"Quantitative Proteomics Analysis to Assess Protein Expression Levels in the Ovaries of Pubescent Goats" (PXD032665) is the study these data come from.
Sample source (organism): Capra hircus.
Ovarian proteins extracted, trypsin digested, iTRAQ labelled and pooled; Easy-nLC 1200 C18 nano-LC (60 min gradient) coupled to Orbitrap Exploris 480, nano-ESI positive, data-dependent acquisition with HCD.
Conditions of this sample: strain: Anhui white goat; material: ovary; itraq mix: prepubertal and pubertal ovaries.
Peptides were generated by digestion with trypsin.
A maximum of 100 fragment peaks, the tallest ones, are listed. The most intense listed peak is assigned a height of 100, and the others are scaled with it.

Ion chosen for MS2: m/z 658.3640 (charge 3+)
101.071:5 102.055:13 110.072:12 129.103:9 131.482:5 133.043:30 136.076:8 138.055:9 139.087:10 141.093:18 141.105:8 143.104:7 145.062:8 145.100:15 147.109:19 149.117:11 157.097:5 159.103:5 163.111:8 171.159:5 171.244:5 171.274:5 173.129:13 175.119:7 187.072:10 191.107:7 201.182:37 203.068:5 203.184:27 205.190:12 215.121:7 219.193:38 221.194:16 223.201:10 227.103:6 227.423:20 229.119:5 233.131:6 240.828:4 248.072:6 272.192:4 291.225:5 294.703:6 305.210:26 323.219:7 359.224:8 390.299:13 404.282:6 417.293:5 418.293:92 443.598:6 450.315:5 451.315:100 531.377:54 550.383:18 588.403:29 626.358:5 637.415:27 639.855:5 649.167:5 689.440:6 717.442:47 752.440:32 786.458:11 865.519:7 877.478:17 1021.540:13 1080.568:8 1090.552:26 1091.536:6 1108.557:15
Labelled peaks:
451.315: y1
550.383: y2
637.415: y3
752.440: y4
865.519: y5
418.293: b1
531.377: b2
588.403: b3
717.442: b4
877.478: b5
1108.557: b8
1090.552: b8-H2O
390.299: a1
187.072: internal-GE
229.119: internal-ID
102.055: immonium E
133.043: immonium C(cam)
305.210: cleaved tag
Candidate sequences: {"(itraq8)-LLGEC(cam)SGSIDSVK(itraq8)": 0.99}
Modified residues: an iTRAQ 8-plex tag on the N-terminus, carbamidomethylation on C5 and an iTRAQ 8-plex tag on K13
Molecular formula: C70[13C]14H145N21[15N]2O28S
Precursor error: -3.0 ppm
Intensity explained: 52%
Bond coverage: 10 of 12
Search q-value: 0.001
Measured neutral mass: 1972.070 Da
Order taken from the database: S6-S8